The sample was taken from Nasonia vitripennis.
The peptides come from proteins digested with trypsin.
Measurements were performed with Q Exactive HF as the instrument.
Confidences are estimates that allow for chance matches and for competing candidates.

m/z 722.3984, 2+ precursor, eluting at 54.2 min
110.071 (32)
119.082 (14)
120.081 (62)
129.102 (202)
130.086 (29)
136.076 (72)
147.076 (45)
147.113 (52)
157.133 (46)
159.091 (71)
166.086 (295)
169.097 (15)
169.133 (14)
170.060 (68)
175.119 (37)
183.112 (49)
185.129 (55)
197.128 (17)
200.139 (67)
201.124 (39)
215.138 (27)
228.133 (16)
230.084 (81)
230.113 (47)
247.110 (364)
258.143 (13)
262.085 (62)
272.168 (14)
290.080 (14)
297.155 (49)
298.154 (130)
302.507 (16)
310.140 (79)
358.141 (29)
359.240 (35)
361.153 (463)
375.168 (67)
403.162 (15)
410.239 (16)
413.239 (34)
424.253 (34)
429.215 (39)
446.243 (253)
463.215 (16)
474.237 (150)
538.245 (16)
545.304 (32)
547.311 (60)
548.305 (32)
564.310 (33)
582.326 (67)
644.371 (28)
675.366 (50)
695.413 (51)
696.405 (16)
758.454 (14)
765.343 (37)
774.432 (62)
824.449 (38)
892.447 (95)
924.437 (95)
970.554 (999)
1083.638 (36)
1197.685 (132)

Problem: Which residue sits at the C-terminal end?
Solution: Residue: lysine (K).

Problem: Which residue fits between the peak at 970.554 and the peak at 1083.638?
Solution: The gap equals 113.084 and corresponds to leucine or isoleucine (L/I), which has a residue mass of 113.084.

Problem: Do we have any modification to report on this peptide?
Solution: Yes, specifically oxidation on M2.

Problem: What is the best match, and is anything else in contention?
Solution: VM(ox)NIPVVQSAIEK
Est. probability: 0.99
Other possibilities: none found

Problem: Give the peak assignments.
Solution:
* 129.10 = y(1)-H2O
* 130.09 = y(1)-NH3
* 147.11 = y(1)
* 157.13 = int AI-CO
* 169.13 = int PV-CO
* 183.11 = b(2)-CH4SO
* 185.13 = int AI
* 197.13 = int PV
* 200.14 = int NI-CO
* 228.13 = int NI
* 247.11 = b(2)
* 258.14 = y(2)-H2O
* 262.09 = int M(ox)N
* 297.16 = b(3)-CH4SO
* 361.15 = b(3)
* 375.17 = int M(ox)NI
* 410.24 = b(4)-CH4SO
* 424.25 = int NIPV
* 446.24 = a(4)
* 474.24 = b(4)
* 547.31 = y(5)
* 582.33 = int PVVQSA
* 675.37 = y(6)
* 774.43 = y(7)
* 970.55 = y(9)
* 1083.64 = y(10)
* 1197.69 = y(11)

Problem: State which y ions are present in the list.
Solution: y1, y5, y6, y7, y9, y10 and y11.

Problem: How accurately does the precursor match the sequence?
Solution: Calculated m/z: 722.3974; error: +1.3 ppm.

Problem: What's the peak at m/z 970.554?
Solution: The peak at m/z 970.554 comes from y(9), that is, the last 9 residues (PVVQSAIEK), charge 1+.

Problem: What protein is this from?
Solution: Lipid storage droplets surface-binding protein 1 (A0A7M7QJV7), residues 772 to 784; number of other genes with the same peptide: 1.